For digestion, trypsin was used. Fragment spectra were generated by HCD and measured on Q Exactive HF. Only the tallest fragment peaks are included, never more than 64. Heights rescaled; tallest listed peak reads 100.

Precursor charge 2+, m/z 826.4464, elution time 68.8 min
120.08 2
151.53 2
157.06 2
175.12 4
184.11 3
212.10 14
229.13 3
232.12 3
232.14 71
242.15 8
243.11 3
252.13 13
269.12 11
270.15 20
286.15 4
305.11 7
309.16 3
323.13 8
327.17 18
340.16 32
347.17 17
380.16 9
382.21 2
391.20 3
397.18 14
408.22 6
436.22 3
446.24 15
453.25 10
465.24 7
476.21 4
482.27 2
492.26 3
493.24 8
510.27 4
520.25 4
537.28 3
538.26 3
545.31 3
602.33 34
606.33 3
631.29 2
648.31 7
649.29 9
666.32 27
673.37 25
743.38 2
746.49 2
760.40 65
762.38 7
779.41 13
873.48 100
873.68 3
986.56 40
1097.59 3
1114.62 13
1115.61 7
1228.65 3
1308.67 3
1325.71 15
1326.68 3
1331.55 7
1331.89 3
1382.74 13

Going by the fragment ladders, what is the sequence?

A precursor at m/z 826.4464 with charge 2+ means a neutral mass of 1650.878 Da.

y ions, from the C-terminus, starting at water plus a proton (19.018):
y1 175.12: +156.10 = R
y2 232.14: +57.02 = G
y3 347.17: +115.03 = D
y4 446.24: +99.07 = V
y5 545.31: +99.07 = V
y6 602.33: +57.02 = G
y7 673.37: +71.04 = A
y8 760.40: +87.03 = S
y9 873.48: +113.08 = L/I
y10 986.56: +113.08 = L/I
y11 1114.62: +128.06 = Q
y13 1325.71: +211.09 = maybe N + P; order not shown
y14 1382.74: +57.03 = G
MH+ exceeds the last y ion by 269.15, corresponding to a gap that this step does not resolve

Reading from the N-terminal end, the b series starts at a proton (1.007):
b1 157.06: +156.05 = Q with the terminal +27.99
b2 270.15: +113.09 = L/I
b3 327.17: +57.02 = G
b5 538.26: +211.09 = maybe N + P; order not shown
b6 666.32: +128.06 = Q
b7 779.41: +113.09 = L/I

Result: (+27.99)-QLG[gap 211.09]QLLSAGVVDGR, incomplete where a mass is shown. L is written for L/I.

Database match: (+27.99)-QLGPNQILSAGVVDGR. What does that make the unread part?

The gap of 211.09 is PN, calculated 211.096.
Total: 1650.869 Da calculated, 1650.878 Da from the precursor.

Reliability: 0.90
Marked peaks: 157.06 (b1) | 175.12 (y1) | 184.11 (int(PN-CO)) | 212.10 (int(PN)) | 232.14 (y2) | 242.15 (a2) | 243.11 (int(NQ)) | 252.13 (b2-H2O) | 269.12 (int(GPN)) | 270.15 (b2) | 309.16 (b3-H2O) | 327.17 (b3) | 340.16 (int(PNQ)) | 347.17 (y3) | 382.21 (int(LGPN)) | 397.18 (int(GPNQ)) | 446.24 (y4) | 453.25 (int(PNQI)) | 510.27 (a5) | 520.25 (b5-H2O) | 538.26 (b5) | 545.31 (y5) | 602.33 (y6) | 606.33 (y12-NH3(2+)) | 648.31 (b6-H2O) | 649.29 (b6-NH3) | 666.32 (b6) | 673.37 (y7) | 760.40 (y8) | 762.38 (b7-NH3) | 779.41 (b7) | 873.48 (y9) | 986.56 (y10) | 1097.59 (y11-NH3) | 1114.62 (y11) | 1325.71 (y13) | 1382.74 (y14)